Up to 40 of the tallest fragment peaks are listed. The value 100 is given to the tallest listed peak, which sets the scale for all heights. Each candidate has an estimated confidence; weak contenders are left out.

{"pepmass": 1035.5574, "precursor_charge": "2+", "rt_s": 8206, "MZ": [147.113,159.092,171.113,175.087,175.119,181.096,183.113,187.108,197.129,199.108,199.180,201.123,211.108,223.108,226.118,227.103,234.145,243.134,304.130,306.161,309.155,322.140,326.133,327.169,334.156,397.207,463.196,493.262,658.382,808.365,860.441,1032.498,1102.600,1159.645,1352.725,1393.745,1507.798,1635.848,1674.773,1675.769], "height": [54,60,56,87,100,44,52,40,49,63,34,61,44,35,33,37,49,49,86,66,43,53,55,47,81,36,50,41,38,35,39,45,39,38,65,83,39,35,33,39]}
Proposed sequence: ASYLEIYQEEIRDLLSK
Confidence: 90%
Formula: C93H148N22O31
Error: +15.5 ppm
Explained intensity: 20%
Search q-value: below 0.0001
Observed mass: 2069.100 Da
Interpreted peaks:
- 304.130: b3-H2O
- 1393.745: y11
- 147.113: y1
- 322.140: b3
- 234.145: y2
- 1102.600: y9
- 1635.848: y13

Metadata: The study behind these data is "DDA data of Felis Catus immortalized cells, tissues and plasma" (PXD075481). The sample under study is from Felis catus. Enzyme: trypsin. The instrument was Q Exactive HF, and the fragmentation method was HCD.